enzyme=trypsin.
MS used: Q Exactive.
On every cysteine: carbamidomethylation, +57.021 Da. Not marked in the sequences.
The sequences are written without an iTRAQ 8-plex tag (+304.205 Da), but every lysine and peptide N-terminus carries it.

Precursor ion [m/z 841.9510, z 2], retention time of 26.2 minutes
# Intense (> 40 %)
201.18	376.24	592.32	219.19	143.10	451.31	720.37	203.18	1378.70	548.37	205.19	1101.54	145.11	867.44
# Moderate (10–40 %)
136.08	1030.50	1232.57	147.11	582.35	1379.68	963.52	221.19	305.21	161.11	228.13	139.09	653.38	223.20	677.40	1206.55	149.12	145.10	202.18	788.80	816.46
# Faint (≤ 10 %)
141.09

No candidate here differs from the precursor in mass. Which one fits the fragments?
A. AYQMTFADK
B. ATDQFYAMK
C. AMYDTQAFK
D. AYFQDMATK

ATDQFYAMK, choice B. The b and y ion matches total 3 for A, 11 for B, 3 for C and 3 for D.

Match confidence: 99%
Fragment ions: [(136.08, "Imm-Y"), (305.21, "whole tag"), (376.24, "b1"), (451.31, "y1"), (582.35, "y2"), (592.32, "b3"), (653.38, "y3"), (720.37, "b4"), (816.46, "y4"), (867.44, "b5"), (963.52, "y5"), (1030.50, "b6"), (1101.54, "b7"), (1232.57, "b8")]